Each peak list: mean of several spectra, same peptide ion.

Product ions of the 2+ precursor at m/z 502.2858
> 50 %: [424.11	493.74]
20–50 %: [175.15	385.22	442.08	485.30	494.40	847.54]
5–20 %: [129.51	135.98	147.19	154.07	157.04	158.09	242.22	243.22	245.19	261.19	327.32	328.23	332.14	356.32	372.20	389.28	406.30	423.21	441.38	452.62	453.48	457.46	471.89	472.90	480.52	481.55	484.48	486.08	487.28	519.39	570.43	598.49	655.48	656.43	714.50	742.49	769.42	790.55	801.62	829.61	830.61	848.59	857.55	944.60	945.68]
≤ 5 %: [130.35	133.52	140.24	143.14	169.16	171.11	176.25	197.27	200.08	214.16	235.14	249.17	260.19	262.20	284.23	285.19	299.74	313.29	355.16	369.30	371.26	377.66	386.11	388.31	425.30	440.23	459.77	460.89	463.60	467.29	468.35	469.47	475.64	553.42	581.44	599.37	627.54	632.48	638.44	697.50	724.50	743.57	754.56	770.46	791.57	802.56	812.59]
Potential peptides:
* RGGTILGSSR (0.99)
Calculated mass: 1002.5570 Da
Explained intensity: 48%
Bond coverage: 8 of 9
Order not fixed by the main ion series: G3-T4
Peak labels: 158.09 [y1-NH3+], 175.15 [y1+], 197.27 [b2-NH3+], 214.16 [b2+], 243.22 [a3+], 245.19 [y2-NH3+], 262.20 [y2+], 355.16 [b4-NH3+], 372.20 [b4+], 388.31 [y4-H2O+], 389.28 [y4-NH3+], 406.30 [y4+], 424.11 [y9++], 467.29 [b5-H2O+], 468.35 [b5-NH3+], 485.30 [b5+], 493.74 [precursor-H2O++], 519.39 [y5+], 570.43 [a6+], 581.44 [b6-NH3+], 598.49 [b6+], 599.37 [b6+ 13C], 632.48 [y6+], 638.44 [b7-NH3+], 655.48 [b7+], 714.50 [a8+], 724.50 [b8-H2O+], 742.49 [b8+], 743.57 [b8+ 13C], 790.55 [y8+], 791.57 [y8+ 13C], 812.59 [b9-NH3+], 829.61 [b9+], 830.61 [b9+ 13C], 847.54 [y9+], 848.59 [y9+ 13C]

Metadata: Origin (species): Zea mays. MS/MS fragmentation: HCD. Expect fragment mass errors of up to 0.5 m/z.